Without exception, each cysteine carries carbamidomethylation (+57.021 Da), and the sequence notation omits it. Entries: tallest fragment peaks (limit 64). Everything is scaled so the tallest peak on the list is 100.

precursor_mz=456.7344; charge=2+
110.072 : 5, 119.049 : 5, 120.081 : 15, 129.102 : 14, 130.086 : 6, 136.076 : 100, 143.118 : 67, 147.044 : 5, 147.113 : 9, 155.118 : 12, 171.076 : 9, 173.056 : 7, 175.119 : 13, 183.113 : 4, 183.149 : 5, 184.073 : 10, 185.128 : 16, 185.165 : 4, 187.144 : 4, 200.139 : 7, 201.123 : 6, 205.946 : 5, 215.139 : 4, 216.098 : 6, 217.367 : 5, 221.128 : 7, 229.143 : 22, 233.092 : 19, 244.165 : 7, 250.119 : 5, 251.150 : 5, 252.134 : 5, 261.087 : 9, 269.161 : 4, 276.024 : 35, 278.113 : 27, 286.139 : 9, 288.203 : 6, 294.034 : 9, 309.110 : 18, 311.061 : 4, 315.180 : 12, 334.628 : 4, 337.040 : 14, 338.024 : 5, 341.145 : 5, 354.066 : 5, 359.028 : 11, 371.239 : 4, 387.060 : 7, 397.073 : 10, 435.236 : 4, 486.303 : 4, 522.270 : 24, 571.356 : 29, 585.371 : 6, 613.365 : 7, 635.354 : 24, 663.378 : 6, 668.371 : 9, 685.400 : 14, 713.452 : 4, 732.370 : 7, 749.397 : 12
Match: YNLSM[+15.9949]LR - almost certain
Monoisotopic mass: 911.4535 Da; Mass error: +0.8 ppm; Explained intensity: 37%; Cleavages seen: 6 of 6; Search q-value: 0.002
What each peak is:
110.072 : 5 ?, 119.049 : 5 ?, 120.081 : 15 ?, 129.102 : 14 ?, 130.086 : 6 ?, 136.076 : 100 Y immonium, 143.118 : 67 ?, 147.044 : 5 ?, 147.113 : 9 ?, 155.118 : 12 ?, 171.076 : 9 ?, 173.056 : 7 ?, 175.119 : 13 y1, 183.113 : 4 ?, 183.149 : 5 ?, 184.073 : 10 ?, 185.128 : 16 ?, 185.165 : 4 ?, 187.144 : 4 ?, 200.139 : 7 ?, 201.123 : 6 ?, 205.946 : 5 ?, 215.139 : 4 ?, 216.098 : 6 ?, 217.367 : 5 ?, 221.128 : 7 ?, 229.143 : 22 ?, 233.092 : 19 ?, 244.165 : 7 ?, 250.119 : 5 a2, 251.150 : 5 ?, 252.134 : 5 ?, 261.087 : 9 b2-NH3, 269.161 : 4 ?, 276.024 : 35 ?, 278.113 : 27 b2, 286.139 : 9 ?, 288.203 : 6 y2, 294.034 : 9 ?, 309.110 : 18 ?, 311.061 : 4 ?, 315.180 : 12 ?, 334.628 : 4 ?, 337.040 : 14 ?, 338.024 : 5 ?, 341.145 : 5 ?, 354.066 : 5 ?, 359.028 : 11 ?, 371.239 : 4 y3-CH4SO, 387.060 : 7 ?, 397.073 : 10 ?, 435.236 : 4 y3, 486.303 : 4 ?, 522.270 : 24 y4, 571.356 : 29 y5-CH4SO, 585.371 : 6 ?, 613.365 : 7 ?, 635.354 : 24 y5, 663.378 : 6 ?, 668.371 : 9 ?, 685.400 : 14 y6-CH4SO, 713.452 : 4 ?, 732.370 : 7 y6-NH3, 749.397 : 12 y6

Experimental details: The sample under study is from Phaffia rhodozyma. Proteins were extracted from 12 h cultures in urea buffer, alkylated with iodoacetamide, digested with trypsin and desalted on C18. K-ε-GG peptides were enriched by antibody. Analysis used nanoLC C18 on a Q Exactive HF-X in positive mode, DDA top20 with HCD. The sample: strain: CBS 6938; genotype: wild type; material: cells; time: 12 h culture; extract: K-ε-GG ubiquitin remnant peptide enrichment. Enzymatic digestion was performed using trypsin. The fragmentation method was HCD, and the measurements were made on Q Exactive HF-X.